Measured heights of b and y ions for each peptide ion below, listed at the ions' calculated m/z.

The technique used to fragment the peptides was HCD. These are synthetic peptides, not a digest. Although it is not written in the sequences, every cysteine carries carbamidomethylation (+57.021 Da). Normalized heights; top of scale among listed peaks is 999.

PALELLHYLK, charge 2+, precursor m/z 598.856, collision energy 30
> [147.113]=360 y1
> [169.097]=999 b2
> [260.197]=170 y2
> [282.181]=350 b3
> [387.729]=330 b7^2
> [411.224]=370 b4
> [423.260]=190 y3
> [469.261]=280 b8^2
> [514.811]=190 y8^2
> [524.308]=130 b5
> [550.329]=160 y9^2
> [560.319]=380 y4
> [637.392]=120 b6
> [673.403]=260 y5
> [774.451]=200 b7
> [786.487]=350 y6
> [915.530]=599 y7
> [937.514]=200 b8
> [1028.614]=879 y8
> [1050.598]=110 b9
> [1099.651]=549 y9

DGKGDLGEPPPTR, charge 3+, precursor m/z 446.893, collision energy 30
> [173.056]=20 b2
> [175.119]=110 y1
> [187.113]=10 y3^2
> [235.640]=380 y4^2
> [237.103]=20 b5^2
> [276.167]=20 y2
> [284.166]=999 y5^2
> [301.151]=30 b3
> [322.156]=20 b7^2
> [358.172]=60 b4
> [373.219]=340 y3
> [470.272]=849 y4
> [473.199]=150 b5
> [567.325]=909 y5
> [586.283]=120 b6
> [643.305]=210 b7
> [696.367]=30 y6
> [753.389]=10 y7
> [772.347]=230 b8

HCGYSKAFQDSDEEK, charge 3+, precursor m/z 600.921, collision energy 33
> [147.113]=909 y1
> [276.155]=420 y2
> [298.097]=999 b2
> [402.677]=270 b7^2
> [405.198]=270 y3
> [476.211]=70 b8^2
> [518.182]=260 b4
> [520.225]=70 y4
> [597.753]=190 b10^2
> [598.775]=60 y10^2
> [605.214]=350 b5
> [607.257]=470 y5
> [641.269]=80 b11^2
> [642.291]=60 y11^2
> [698.783]=390 b12^2
> [722.284]=679 y6
> [733.309]=290 b6
> [752.334]=250 y13^2
> [763.304]=180 b13^2
> [827.826]=100 b14^2
> [832.349]=759 y14^2
> [850.342]=360 y7
> [951.414]=70 b8
> [997.411]=639 y8
> [1068.448]=679 y9

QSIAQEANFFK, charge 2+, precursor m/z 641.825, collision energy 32
> [147.113]=390 y1
> [216.098]=420 b2
> [294.181]=410 y2
> [329.182]=210 b3
> [400.219]=80 b4
> [441.250]=270 y3
> [477.738]=20 y8^2
> [555.293]=290 y4
> [626.330]=529 y5
> [755.372]=799 y6
> [883.431]=460 y7
> [954.468]=999 y8
> [1067.552]=350 y9
> [1136.537]=40 b10
> [1154.584]=180 y10

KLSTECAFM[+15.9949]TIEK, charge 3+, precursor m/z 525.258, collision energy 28
> [147.113]=210 y1
> [242.186]=60 b2
> [276.155]=170 y2
> [280.158]=50 b5^2
> [319.165]=30 y5^2
> [329.218]=50 b3
> [360.173]=70 b6^2
> [389.239]=90 y3
> [392.699]=330 y6^2
> [395.692]=100 b7^2
> [428.218]=90 y7^2
> [430.266]=110 b4
> [469.226]=60 b8^2
> [490.287]=300 y4
> [508.233]=190 y8^2
> [559.309]=460 b5
> [593.268]=50 b10^2
> [637.323]=769 y5
> [719.339]=330 b6
> [784.391]=999 y6
> [790.376]=599 b7
> [855.428]=509 y7
> [937.445]=120 b8
> [1015.459]=100 y8
> [1084.480]=20 b9

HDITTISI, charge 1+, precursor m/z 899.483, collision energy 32
> [253.093]=999 b2
> [366.177]=749 b3
> [467.225]=210 b4
> [568.273]=609 b5
> [681.357]=380 b6
> [768.389]=210 b7

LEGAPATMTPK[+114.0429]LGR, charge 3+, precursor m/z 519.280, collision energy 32
> [175.119]=140 y1
> [232.140]=50 y2
> [243.134]=220 b2
> [300.155]=130 b3
> [342.711]=350 y5^2
> [345.224]=50 y3
> [371.193]=50 b4
> [393.235]=50 y6^2
> [587.362]=60 y4
> [593.324]=330 y10^2
> [640.330]=120 b7
> [684.415]=999 y5
> [785.463]=390 y6
> [916.503]=220 y7
> [1017.551]=300 y8
> [1088.588]=90 y9

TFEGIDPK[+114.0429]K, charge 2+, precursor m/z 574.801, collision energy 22
> [147.113]=50 y1
> [249.123]=579 b2
> [378.166]=200 b3
> [389.251]=20 y2
> [435.187]=90 b4
> [450.743]=150 y7^2
> [486.303]=390 y3
> [524.277]=130 y8^2
> [548.271]=100 b5
> [601.330]=390 y4
> [663.298]=140 b6
> [714.414]=100 y5
> [771.436]=599 y6
> [900.479]=999 y7
> [1002.489]=60 b8
> [1047.547]=10 y8

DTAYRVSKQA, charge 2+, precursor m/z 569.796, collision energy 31
> [217.082]=226 b2
> [218.114]=377 y2
> [288.119]=57 b3
> [346.208]=94 y3
> [426.240]=57 y7^2
> [433.241]=57 y4
> [461.243]=38 b8^2
> [461.759]=151 y8^2
> [512.283]=302 y9^2
> [525.272]=829 b9^2
> [532.309]=38 y5
> [607.283]=113 b5
> [688.410]=75 y6
> [706.352]=94 b6
> [793.384]=189 b7
> [851.473]=132 y7
> [921.479]=999 b8

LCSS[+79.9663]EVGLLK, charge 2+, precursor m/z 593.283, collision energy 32
> [147.113]=669 y1
> [260.197]=569 y2
> [274.122]=999 b2
> [361.154]=50 b3
> [373.281]=160 y3
> [430.302]=799 y4
> [529.371]=410 y5
> [536.741]=659 y9^2
> [658.413]=230 y6
> [813.285]=50 b7
> [825.412]=270 y7
> [912.444]=500 y8
> [1072.474]=140 y9